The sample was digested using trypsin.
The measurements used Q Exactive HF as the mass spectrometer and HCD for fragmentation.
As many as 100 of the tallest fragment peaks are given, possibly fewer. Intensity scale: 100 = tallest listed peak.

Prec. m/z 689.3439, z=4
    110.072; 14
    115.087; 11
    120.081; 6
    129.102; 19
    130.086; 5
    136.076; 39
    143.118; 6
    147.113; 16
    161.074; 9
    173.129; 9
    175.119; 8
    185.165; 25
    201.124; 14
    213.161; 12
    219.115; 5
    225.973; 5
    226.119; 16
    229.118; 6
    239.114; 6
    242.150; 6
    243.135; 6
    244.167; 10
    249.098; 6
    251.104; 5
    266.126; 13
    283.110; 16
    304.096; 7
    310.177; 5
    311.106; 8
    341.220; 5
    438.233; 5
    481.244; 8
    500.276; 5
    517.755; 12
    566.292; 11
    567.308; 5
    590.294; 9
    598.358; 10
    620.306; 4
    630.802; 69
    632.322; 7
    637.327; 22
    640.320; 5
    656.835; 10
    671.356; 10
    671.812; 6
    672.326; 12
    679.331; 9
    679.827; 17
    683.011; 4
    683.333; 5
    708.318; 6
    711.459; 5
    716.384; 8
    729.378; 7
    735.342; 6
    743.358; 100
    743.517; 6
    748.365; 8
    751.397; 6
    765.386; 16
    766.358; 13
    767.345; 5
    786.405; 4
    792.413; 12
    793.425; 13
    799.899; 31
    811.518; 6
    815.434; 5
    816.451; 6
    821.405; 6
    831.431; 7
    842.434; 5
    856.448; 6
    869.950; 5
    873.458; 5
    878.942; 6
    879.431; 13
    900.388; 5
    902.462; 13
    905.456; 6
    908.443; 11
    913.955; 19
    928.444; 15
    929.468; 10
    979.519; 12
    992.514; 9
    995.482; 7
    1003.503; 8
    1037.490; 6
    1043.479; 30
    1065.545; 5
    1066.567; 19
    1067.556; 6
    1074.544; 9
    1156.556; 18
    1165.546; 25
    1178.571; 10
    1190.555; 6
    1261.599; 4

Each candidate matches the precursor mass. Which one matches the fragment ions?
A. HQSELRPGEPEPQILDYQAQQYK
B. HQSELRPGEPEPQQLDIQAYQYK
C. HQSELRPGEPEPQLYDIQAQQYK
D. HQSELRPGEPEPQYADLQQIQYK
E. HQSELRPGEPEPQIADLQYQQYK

HQSELRPGEPEPQILDYQAQQYK (A). Matched fragment ions of the b and y series: 20 for A, 11 for B, 16 for C, 11 for D and 13 for E.

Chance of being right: 0.99
Ions assigned:
  110.072 imm. H
  129.102 y1-H2O
  130.086 y1-NH3
  136.076 imm. Y
  147.113 y1
  201.124 internal LD-CO
  226.119 internal PQ
  229.118 internal LD
  242.150 internal QI
  243.135 internal EL
  249.098 b2-NH3
  266.126 b2
  310.177 y2
  438.233 y3
  517.755 b9(2+)
  566.292 y4
  620.306 y5-NH3
  630.802 b11(2+)
  637.327 y5
  679.331 b12(2+)
  743.358 b13(2+)
  748.365 y6-NH3
  751.397 b6
  765.386 y6
  799.899 b14(2+)
  856.448 b15(2+)
  905.456 b8
  913.955 b16(2+)
  928.444 y7
  995.482 b17(2+)
  1043.479 y8
  1156.556 y9